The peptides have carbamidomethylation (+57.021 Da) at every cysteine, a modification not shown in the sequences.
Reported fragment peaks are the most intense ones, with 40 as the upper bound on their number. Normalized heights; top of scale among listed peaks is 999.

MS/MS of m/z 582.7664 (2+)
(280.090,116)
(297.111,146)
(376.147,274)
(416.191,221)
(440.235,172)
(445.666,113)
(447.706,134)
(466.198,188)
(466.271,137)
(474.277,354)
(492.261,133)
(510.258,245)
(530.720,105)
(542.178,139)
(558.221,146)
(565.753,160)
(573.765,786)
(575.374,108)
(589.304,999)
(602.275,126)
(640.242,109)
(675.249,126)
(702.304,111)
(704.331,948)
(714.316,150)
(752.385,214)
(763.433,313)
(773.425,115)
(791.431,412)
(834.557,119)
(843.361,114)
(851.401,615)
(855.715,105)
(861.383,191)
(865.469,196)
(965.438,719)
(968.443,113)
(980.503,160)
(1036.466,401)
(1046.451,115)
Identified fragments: y3+ at 474.277 | y4+ at 589.304 | y5+ at 704.331 | y6+ at 851.401 | y7+ at 965.438 | y8+ at 1036.466 | b5-H2O+ at 558.221 | precursor-H2O++ at 573.765
Candidate: QANFDDLWR (confidence 99%)
Modified residues: none
Molecular formula: C52H73N15O16
Precursor error: -15.2 ppm
Specificity: one end was not made by the enzyme
Order not shown by the fragments: L7-R9

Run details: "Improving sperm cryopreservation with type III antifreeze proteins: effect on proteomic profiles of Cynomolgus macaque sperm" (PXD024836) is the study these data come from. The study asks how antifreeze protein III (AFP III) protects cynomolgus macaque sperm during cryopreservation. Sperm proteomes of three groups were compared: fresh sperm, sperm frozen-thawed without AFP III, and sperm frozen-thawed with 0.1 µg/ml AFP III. Sample details: organism: Macaca fascicularis; material: sperm. enzyme=trypsin. MS/MS acquired on timsTOF Pro.